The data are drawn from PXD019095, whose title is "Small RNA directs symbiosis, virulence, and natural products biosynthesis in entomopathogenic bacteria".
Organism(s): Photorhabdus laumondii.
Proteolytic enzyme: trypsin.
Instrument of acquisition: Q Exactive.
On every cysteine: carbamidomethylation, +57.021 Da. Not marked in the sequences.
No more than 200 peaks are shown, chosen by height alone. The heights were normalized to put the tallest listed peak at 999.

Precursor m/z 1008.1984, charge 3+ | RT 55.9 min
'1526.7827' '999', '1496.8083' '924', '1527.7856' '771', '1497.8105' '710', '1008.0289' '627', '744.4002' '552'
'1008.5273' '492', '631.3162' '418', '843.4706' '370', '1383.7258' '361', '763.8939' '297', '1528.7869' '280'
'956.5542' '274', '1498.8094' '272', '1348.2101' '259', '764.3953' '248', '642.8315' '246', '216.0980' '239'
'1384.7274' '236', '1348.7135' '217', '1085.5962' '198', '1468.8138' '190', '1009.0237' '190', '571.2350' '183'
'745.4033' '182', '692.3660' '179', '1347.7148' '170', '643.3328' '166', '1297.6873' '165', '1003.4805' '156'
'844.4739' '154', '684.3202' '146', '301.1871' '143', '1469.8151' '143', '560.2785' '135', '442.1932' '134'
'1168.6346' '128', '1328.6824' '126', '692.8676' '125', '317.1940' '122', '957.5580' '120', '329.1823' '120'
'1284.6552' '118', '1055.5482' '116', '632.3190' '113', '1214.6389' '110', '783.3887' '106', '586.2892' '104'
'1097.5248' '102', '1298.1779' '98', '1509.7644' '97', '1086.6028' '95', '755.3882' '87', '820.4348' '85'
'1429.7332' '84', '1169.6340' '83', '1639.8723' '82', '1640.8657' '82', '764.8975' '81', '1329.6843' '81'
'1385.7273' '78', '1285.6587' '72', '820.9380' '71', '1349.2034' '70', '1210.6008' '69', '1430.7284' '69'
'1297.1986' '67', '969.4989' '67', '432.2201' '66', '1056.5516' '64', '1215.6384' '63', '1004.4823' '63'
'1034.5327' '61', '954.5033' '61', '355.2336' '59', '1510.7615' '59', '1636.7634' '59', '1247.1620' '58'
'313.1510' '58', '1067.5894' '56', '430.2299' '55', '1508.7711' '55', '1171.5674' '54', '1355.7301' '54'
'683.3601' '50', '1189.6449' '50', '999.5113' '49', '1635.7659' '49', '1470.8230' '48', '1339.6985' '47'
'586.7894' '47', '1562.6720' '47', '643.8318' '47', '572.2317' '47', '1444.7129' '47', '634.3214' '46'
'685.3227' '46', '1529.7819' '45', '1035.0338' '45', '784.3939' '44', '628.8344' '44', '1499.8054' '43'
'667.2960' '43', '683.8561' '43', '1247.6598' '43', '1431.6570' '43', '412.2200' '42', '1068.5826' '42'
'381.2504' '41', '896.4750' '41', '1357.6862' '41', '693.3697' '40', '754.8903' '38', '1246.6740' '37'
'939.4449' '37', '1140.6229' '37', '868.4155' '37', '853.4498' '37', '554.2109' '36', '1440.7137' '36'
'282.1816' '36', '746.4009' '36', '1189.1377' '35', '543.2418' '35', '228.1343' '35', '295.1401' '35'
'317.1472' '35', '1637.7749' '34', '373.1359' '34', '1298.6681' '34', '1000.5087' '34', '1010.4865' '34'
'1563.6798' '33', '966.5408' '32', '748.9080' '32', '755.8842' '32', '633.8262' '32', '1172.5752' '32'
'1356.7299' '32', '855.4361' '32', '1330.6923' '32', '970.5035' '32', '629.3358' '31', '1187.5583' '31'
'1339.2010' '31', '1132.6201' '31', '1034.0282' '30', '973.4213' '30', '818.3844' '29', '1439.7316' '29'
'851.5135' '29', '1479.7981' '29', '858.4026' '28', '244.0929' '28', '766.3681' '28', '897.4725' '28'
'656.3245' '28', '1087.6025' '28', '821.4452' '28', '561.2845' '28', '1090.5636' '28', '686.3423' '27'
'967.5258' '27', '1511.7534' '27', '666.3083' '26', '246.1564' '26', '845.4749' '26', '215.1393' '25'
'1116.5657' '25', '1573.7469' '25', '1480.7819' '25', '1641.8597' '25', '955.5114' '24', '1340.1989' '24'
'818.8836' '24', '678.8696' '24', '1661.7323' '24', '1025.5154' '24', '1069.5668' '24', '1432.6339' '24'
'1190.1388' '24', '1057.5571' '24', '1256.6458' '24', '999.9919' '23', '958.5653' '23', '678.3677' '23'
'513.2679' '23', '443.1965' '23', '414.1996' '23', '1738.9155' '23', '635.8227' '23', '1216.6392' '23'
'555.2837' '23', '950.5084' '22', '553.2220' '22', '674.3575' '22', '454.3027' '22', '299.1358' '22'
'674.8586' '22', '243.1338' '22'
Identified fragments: y(2) +AR (246.16) | y(3) +A (317.19) | y(4) +D (432.22) | y(5) +Q (560.28) | y(6) +A (631.32) | y(7) +I (744.40) | y(8) +V (843.47) | y(9) +L (956.55) | y(10) +E (1085.60) | y(11) +E (1214.64) | y(12) +N (1328.68) | y(13) +T (1429.73) | y(14) +P (1526.78) | y(14)++ (763.89) | y(15) +I (1639.87) | y(15)++ (820.43) | y(22)++ (1189.14) | y(25)++ +TTD (1347.71) | b(3) +SGA (216.10) | b(4) +I (329.18) | b(5) +T (430.23) | b(10) (1003.48) | b(12) +PA (1171.57) | b(12)++ (586.29) | b(13) +L (1284.66) | b(13)++ (642.83) | b(14) +V (1383.73) | b(14)++ (692.37) | b(15) +I (1496.81) | b(15)++ (748.91) | b(19)++ (969.50) | b(20)++ +E (1034.03) | b(21)++ +L (1090.56) | y(10)-H2O (1067.59) | y(14)-H2O (1508.77) | y(14)-NH3 (1509.76) | y(14)-H2O++ (754.89) | y(14)-NH3++ (755.39) | y(25)-NH3++ (1339.20) | b(5)-H2O (412.22) | b(6)-H2O (513.27) | b(13)-H2O++ (633.83) | b(13)-NH3++ (634.32) | b(14)-H2O++ (683.36) | b(18)-NH3++ (896.48) | b(20)-NH3++ (1025.52) | a(4) (301.19) | a(13) (1256.65) | a(14) (1355.73) | a(15) (1468.81) | internal IT (215.14) | internal EL (243.13) | internal NE (244.09) | internal PAL (282.18) | internal PTN-H2O (295.14) | internal PTN (313.15) | internal NEE (373.14) | internal PALV (381.25) | internal PTNE (442.19) | internal PTNEE (571.24) | internal PTNEEL (684.32) | internal PTNE 13C (443.20) | y(5) 13C (561.28) | internal PTNEE 13C (572.23) | b(12)++ 13C (586.79) | y(6) 13C (632.32) | b(13)++ 13C (643.33) | b(13)++ 13C2 (643.83) | b(14)-H2O++ 13C (683.86) | internal PTNEEL 13C (685.32) | b(14)++ 13C (692.87) | b(14)++ 13C2 (693.37) | y(7) 13C (745.40) | y(7) 13C2 (746.40) | y(14)-NH3++ 13C (755.88) | y(14)++ 13C (764.40) | y(14)++ 13C2 (764.90) | y(15)++ 13C (820.94) | y(15)++ 13C2 (821.45) | y(8) 13C (844.47) | y(8) 13C2 (845.47) | y(9) 13C (957.56) | y(9) 13C2 (958.57) | b(10) 13C (1004.48) | b(20)++ 13C (1034.53) | b(20)++ 13C2 (1035.03) | y(10)-H2O 13C (1068.58) | y(10) 13C (1086.60) | y(10) 13C2 (1087.60) | b(12) 13C (1172.58) | y(22)++ 13C (1189.64) | y(22)++ 13C2 (1190.14) | y(11) 13C (1215.64) | y(11) 13C2 (1216.64) | b(13) 13C (1285.66) | y(12) 13C (1329.68) | y(12) 13C2 (1330.69) | y(25)-NH3++ 13C (1339.70) | y(25)-NH3++ 13C2 (1340.20) | y(25)++ 13C (1348.21) | y(25)++ 13C2 (1348.71) | y(25)++ 13C3 (1349.20) | a(14) 13C (1356.73) | b(14) 13C (1384.73) | b(14) 13C2 (1385.73) | y(13) 13C (1430.73) | a(15) 13C (1469.82) | a(15) 13C2 (1470.82) | b(15) 13C (1497.81) | b(15) 13C2 (1498.81) | b(15) 13C3 (1499.81) | y(14)-NH3 13C (1510.76) | y(14) 13C (1527.79) | y(14) 13C2 (1528.79) | y(14) 13C3 (1529.78) | y(15) 13C (1640.87) | y(15) 13C2 (1641.86)
Hits: {"SGAITTDNSRPALVIPTNEELVIAQDAAR": "confident"}
Modified residues: none
Chemical formula: C128H216N38O46
Monoisotopic mass: 3021.5731 Da
Bonds covered: 21 of 28
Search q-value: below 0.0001
Organism: Photorhabdus laumondii
Neutral mass: 3021.573 Da
Apparently also in the isolation window: ASLATESFISAASFQETTR/2 at m/z 1009.00, with y(7) (868.42) | y(8) (939.44) | y(9) (1010.49) | y(10) (1097.52) | y(11) (1210.60) | y(12) (1357.69) | y(13) (1444.71) | b(15) (1511.75) | y(14) (1573.75)